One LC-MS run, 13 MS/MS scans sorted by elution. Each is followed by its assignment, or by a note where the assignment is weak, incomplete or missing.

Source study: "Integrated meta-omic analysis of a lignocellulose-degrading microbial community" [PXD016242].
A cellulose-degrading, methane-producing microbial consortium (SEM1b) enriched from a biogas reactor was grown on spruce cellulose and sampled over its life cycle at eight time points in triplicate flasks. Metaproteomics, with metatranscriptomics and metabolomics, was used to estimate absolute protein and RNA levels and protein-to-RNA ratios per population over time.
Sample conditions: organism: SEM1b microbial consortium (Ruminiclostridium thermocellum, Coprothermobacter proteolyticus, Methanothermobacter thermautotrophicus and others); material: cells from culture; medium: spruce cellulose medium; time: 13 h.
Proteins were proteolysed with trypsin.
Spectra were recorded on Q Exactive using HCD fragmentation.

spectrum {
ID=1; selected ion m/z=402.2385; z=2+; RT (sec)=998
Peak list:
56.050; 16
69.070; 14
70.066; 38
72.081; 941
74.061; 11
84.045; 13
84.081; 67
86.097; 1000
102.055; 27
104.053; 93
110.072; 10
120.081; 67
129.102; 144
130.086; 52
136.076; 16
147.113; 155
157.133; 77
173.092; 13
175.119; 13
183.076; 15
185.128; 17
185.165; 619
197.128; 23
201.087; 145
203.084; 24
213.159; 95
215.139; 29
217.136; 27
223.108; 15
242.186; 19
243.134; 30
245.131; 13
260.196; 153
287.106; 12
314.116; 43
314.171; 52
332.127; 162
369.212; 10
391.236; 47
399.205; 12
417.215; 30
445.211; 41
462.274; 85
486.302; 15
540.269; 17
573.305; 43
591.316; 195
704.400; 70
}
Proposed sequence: VIEAMIK [probable]
Order not fixed by the main ion series: none
Peak labels: imm(V) 72.081; imm(E-18) 84.045; imm(K-17) 84.081; imm(L/I) 86.097; imm(E) 102.055; imm(M) 104.053; y1-18 129.102; y1-17 130.086; y1 147.113; internal-EA-28 173.092; internal-EA-18 183.076; a2 185.165; internal-EA 201.087; internal-AM 203.084; b2 213.159; internal-IE-28 215.139; internal-MI-28 217.136; y2-18 242.186; internal-IE 243.134; internal-MI 245.131; y2 260.196; internal-EAM-18 314.116; internal-IEA 314.171; internal-EAM 332.127; y3 391.236; internal-IEAM 445.211; y4 462.274; y5-18 573.305; y5 591.316; y6 704.400

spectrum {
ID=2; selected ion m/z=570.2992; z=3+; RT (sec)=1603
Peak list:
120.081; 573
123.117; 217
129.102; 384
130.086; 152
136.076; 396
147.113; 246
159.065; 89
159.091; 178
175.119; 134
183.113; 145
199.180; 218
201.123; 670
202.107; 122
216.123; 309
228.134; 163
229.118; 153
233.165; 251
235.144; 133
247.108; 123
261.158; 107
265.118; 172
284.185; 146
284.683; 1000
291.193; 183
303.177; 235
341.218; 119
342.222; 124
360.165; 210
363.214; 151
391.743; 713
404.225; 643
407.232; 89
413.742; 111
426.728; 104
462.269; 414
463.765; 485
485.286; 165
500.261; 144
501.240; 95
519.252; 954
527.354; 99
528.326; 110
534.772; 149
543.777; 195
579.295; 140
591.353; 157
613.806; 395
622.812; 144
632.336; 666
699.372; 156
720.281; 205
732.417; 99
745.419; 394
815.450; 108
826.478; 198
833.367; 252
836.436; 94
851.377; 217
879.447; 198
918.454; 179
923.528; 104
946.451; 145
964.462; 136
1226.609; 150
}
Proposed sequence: EYSDKDLILIDTAGR [confident]
Order not fixed by the main ion series: E1-L7, A13-G14
Peak labels: imm(Y) 136.076; y1 175.119; a2 265.118; y3 303.177; y4 404.225; y5-18 501.240; y5 519.252; y6 632.336; b6-18 720.281; y7 745.419; b7-18 833.367; b7 851.377; b8-18 946.451; b8 964.462

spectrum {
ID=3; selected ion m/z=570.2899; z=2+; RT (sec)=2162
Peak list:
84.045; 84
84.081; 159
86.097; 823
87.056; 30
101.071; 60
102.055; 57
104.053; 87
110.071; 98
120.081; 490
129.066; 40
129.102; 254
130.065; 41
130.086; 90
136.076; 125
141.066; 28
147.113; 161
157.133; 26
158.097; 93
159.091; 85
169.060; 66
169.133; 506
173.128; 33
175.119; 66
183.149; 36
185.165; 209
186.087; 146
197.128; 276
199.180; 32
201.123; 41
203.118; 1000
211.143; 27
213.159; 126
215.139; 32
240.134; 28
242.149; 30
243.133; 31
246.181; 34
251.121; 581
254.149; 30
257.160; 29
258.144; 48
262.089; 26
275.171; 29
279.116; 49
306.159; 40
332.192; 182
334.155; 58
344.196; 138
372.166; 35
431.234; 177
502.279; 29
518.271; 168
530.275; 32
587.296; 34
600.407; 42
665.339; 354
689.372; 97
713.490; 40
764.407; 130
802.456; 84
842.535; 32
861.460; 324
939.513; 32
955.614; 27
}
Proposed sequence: FMPVFWGQK [confident]
Order not fixed by the main ion series: F1-M2
Peak labels: imm(Q-17) 84.045; imm(K-17) 84.081; imm(Q) 101.071; imm(M) 104.053; imm(F) 120.081; y1-18 129.102; y1-17 130.086; y1 147.113; imm(W) 159.091; a2 251.121; y2-18 257.160; y2-17 258.144; y2 275.171; b2 279.116; y3 332.192; internal-PVF 344.196; internal-WGQ 372.166; y7^2 431.234; y4 518.271; internal-PVFW 530.275; internal-PVFWG 587.296; y5 665.339; y6 764.407; y7 861.460

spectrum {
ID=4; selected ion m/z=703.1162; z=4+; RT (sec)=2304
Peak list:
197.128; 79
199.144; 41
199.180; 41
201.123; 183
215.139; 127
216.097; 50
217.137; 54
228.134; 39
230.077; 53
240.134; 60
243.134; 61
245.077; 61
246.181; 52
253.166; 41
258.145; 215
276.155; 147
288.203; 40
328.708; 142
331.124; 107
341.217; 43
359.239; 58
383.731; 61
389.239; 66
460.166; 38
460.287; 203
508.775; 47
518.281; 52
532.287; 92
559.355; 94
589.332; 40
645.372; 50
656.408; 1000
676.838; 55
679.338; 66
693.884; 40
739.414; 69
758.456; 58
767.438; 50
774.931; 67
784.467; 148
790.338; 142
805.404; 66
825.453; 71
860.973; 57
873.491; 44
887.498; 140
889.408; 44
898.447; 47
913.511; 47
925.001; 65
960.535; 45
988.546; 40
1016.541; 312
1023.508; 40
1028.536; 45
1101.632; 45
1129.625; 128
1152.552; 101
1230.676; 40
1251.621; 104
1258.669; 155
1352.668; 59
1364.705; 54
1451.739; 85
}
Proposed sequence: none found

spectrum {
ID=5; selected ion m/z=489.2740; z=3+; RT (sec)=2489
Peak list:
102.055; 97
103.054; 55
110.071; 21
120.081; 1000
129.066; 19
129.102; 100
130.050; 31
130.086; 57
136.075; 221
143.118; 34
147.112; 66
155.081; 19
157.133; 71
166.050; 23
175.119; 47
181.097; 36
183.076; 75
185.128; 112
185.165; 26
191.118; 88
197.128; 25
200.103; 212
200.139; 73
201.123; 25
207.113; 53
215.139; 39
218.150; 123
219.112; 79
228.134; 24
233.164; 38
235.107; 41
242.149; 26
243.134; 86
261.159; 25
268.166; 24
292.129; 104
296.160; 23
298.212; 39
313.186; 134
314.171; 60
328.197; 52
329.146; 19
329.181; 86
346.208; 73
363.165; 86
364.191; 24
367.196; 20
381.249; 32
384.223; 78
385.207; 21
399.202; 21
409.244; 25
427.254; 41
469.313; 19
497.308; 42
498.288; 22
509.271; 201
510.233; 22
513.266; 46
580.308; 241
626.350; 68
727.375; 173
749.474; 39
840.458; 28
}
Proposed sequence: unidentified

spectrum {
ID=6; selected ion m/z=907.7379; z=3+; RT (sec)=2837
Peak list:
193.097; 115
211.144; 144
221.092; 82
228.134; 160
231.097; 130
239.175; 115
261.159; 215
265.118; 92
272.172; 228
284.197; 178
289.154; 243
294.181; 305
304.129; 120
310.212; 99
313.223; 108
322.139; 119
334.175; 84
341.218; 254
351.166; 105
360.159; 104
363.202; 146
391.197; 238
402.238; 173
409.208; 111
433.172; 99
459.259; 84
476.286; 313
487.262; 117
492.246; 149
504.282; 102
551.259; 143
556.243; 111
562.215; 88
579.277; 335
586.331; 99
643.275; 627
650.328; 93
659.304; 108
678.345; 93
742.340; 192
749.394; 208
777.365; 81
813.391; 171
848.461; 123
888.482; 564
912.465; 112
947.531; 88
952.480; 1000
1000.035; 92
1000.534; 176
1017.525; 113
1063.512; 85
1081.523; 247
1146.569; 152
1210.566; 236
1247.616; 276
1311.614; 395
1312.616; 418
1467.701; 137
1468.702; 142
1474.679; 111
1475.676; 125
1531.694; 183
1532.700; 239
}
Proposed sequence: none found

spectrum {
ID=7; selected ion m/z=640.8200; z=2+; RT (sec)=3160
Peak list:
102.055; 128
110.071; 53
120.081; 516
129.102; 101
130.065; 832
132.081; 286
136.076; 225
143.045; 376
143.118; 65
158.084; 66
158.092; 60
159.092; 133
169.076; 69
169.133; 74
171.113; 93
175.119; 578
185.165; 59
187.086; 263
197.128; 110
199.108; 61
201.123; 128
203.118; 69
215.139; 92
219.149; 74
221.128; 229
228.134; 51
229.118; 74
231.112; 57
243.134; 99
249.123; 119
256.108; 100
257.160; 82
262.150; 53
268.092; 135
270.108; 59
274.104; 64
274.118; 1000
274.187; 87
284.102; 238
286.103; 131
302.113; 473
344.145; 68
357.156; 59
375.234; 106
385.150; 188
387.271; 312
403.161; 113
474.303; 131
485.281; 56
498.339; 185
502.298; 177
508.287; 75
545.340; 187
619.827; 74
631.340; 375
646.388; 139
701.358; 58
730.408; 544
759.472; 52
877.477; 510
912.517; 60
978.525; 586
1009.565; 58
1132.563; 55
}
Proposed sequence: unidentified

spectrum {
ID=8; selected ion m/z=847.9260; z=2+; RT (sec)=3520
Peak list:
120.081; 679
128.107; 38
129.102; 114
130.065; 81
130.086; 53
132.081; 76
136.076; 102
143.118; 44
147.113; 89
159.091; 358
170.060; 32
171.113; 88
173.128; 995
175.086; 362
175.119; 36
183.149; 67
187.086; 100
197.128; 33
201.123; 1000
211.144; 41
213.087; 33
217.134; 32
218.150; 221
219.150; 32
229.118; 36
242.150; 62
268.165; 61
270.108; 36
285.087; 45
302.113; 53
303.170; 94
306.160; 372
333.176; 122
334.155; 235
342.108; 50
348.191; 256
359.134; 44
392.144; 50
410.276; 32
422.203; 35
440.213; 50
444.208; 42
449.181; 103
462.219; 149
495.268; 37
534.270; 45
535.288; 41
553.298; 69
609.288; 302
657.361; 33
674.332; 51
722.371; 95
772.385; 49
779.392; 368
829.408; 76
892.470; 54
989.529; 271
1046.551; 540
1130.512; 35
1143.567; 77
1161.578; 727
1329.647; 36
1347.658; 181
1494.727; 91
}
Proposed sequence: not identified

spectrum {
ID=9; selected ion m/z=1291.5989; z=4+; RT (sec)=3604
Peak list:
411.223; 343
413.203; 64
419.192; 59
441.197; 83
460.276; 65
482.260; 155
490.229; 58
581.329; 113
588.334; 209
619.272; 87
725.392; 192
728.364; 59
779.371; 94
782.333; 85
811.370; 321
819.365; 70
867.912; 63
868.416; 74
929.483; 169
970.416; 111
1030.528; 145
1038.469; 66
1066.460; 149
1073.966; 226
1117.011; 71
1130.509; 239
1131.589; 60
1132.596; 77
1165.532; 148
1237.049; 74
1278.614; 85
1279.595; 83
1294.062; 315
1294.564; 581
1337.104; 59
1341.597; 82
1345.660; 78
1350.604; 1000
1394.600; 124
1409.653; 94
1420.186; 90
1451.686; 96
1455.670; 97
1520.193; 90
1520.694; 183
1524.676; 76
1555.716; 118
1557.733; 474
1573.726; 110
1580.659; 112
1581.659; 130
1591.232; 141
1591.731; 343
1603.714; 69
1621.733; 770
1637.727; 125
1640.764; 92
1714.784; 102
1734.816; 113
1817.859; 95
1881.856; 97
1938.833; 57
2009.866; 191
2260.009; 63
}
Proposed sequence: unassigned

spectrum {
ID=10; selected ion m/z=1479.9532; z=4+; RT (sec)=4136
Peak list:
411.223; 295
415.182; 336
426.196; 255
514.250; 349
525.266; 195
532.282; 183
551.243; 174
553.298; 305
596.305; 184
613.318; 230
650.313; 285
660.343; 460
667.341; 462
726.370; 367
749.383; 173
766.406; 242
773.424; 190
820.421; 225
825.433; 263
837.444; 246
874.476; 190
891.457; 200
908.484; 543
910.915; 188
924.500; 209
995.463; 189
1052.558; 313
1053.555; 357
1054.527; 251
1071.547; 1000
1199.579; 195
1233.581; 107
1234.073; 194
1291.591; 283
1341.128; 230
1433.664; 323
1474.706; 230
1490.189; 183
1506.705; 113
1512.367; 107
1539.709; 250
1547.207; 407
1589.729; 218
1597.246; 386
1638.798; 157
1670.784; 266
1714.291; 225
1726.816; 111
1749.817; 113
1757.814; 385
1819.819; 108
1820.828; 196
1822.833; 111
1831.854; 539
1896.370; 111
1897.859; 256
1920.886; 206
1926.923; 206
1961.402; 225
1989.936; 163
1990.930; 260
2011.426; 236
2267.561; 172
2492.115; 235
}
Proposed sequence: unassigned

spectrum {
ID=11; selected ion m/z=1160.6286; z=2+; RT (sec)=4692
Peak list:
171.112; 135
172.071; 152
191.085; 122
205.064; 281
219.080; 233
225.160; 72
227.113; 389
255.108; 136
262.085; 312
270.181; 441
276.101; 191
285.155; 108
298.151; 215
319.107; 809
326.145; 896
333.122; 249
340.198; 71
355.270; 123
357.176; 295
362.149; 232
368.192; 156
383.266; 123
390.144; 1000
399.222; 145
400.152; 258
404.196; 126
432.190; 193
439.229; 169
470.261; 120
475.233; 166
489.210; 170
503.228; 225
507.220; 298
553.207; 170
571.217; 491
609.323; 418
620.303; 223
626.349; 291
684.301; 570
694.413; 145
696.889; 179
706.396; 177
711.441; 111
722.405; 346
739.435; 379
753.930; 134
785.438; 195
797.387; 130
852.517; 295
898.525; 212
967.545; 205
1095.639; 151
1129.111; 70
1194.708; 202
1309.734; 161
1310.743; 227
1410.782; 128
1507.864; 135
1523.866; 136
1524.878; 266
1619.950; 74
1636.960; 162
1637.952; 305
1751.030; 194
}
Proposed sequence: no peptide assigned

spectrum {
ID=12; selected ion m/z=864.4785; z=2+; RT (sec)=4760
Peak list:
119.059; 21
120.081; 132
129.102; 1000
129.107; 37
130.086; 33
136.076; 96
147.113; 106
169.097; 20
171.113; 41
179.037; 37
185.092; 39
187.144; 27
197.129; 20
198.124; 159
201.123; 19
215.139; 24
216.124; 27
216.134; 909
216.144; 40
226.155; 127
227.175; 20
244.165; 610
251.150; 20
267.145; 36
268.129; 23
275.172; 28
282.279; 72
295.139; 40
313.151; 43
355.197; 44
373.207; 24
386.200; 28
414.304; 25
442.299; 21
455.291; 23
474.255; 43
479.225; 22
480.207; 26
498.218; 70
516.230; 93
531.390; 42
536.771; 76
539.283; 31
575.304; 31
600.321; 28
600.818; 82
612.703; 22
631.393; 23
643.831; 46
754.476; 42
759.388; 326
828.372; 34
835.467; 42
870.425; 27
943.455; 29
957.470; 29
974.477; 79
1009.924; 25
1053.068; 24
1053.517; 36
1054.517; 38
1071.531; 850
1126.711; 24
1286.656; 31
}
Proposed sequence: no confident match

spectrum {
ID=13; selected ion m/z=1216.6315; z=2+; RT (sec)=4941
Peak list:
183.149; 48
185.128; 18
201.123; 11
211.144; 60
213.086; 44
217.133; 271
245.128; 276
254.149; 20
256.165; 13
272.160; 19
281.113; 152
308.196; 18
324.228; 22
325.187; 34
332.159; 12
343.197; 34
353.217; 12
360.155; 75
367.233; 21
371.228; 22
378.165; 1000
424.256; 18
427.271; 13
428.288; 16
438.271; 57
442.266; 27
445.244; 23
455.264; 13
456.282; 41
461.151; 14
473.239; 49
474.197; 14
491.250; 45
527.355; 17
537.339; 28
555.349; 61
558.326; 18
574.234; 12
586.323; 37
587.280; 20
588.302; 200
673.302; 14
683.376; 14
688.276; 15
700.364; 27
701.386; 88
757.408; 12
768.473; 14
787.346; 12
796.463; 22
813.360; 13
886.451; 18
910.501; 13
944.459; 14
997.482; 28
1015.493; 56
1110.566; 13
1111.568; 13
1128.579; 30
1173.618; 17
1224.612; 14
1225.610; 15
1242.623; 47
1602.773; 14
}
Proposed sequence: none found